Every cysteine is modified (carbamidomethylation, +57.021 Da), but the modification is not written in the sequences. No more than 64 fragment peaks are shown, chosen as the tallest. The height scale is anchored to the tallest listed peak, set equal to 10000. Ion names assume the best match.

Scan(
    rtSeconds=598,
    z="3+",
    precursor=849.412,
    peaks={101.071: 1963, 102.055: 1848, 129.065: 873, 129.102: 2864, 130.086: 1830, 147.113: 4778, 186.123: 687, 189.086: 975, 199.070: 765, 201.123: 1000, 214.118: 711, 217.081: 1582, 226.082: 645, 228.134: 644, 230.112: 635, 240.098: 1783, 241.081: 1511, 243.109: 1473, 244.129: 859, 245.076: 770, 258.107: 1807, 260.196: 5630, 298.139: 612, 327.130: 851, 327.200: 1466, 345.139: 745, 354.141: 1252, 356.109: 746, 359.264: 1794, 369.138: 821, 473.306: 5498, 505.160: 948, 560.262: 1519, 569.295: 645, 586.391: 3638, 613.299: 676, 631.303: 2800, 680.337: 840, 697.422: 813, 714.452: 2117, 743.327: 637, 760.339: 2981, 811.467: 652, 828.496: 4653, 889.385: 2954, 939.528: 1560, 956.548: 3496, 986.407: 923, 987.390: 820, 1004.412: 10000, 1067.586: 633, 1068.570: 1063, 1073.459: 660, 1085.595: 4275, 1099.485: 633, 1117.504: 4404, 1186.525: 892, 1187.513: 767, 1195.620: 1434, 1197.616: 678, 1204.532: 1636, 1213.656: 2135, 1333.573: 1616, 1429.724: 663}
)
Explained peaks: 147.113 = y1 +K, 260.196 = y2 +L, 359.264 = y3 +V, 473.306 = y4 +N, 586.391 = y5 +L, 714.452 = y6 +Q, 828.496 = y7 +N, 956.548 = y8 +Q, 1085.595 = y9 +E, 1213.656 = y10 +Q, 1429.724 = y12 +SE, 244.129 = b2 +KD, 560.262 = b5 +STQ, 631.303 = b6 +A, 760.339 = b7 +E, 889.385 = b8 +E, 1004.412 = b9 +D, 1117.504 = b10 +L, 1204.532 = b11 +S, 1333.573 = b12 +E, 129.102 = y1-H2O, 130.086 = y1-NH3, 697.422 = y6-NH3, 811.467 = y7-NH3, 939.528 = y8-NH3, 1067.586 = y9-H2O, 1068.570 = y9-NH3, 613.299 = b6-H2O, 743.327 = b7-NH3, 986.407 = b9-H2O, 987.390 = b9-NH3, 1099.485 = b10-H2O, 1186.525 = b11-H2O, 1187.513 = b11-NH3, 186.123 = NV-CO internal, 189.086 = ST internal, 199.070 = SE-H2O internal, 201.123 = LS internal, 214.118 = NV internal, 217.081 = SE internal, 228.134 = LN internal, 230.112 = TQ internal, 240.098 = EQ-H2O internal, 243.109 = QN internal, 245.076 = ED internal, 258.107 = EQ internal, 327.130 = SEQ-H2O internal, 327.200 = LNV internal, 345.139 = SEQ internal, 101.071 = imm(Q), 102.055 = imm(E)
Sequences that fit: {"KDSTQAEEDLSEQEQNQLNVLK": "secure, 99%"}
Modified residues: none | Monoisotopic mass: 2545.2144 Da | Explained intensity: 90% | Cleavages seen: 18 of 21 | Neutral mass: 2545.214 Da

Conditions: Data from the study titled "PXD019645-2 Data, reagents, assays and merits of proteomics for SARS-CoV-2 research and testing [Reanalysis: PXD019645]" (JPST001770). The enzyme used for digestion was trypsin. The instrument used was Orbitrap Fusion Lumos.